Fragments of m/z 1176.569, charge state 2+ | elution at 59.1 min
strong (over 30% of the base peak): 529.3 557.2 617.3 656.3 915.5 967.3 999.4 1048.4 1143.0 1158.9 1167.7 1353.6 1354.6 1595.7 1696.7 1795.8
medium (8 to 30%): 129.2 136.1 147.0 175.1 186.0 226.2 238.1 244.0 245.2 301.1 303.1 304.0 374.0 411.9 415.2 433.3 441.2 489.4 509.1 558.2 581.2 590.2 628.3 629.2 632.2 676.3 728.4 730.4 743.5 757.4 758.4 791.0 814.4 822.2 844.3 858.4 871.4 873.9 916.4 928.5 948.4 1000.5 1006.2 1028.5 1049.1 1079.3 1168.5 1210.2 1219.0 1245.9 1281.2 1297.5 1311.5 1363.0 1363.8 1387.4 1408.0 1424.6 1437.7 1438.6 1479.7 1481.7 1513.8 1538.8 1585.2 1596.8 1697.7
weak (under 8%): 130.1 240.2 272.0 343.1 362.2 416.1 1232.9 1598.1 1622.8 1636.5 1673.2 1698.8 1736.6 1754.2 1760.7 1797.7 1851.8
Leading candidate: [+42.0106]-VDYHVTGGGAPNNIGQLGQEQR
Probability: 99%
Could also be: none found
Theoretical neutral mass: 2351.1254 Da
Matched intensity: 59%
Cleavages seen: 16 of 21
Residues whose order the peaks leave open: V1-D2, P11-N13, G18-E20
Fragment assignments: 175.1 y1, 303.1 y2, 617.3 y5, 730.4 y6, 858.4 y7, 915.5 y8, 1028.5 y9, 1353.6 y12, 1424.6 y13, 1481.7 y14, 1538.8 y15, 1595.7 y16, 1696.7 y17, 1795.8 y18, 967.3 y19^2+, 1048.4 y20^2+, 557.2 b4, 656.3 b5, 757.4 b6, 814.4 b7, 871.4 b8, 928.5 b9, 999.4 b10, 1437.7 b14, 1622.8 b16, 415.2 y3-17, 628.3 a5, 1167.7 prec-18^2+, 136.1 immonium Y, 558.2 b4 iso1, 758.4 b6 iso1, 916.4 y8 iso1, 1000.5 b10 iso1, 1354.6 y12 iso1, 1596.8 y16 iso1, 1697.7 y17 iso1

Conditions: Source organism: Xenopus laevis. Enzymatic digestion was performed using trypsin. Mass spectrometer: Orbitrap Fusion. Fragmentation method: HCD. MS2 resolution: low (0.5 m/z tolerance).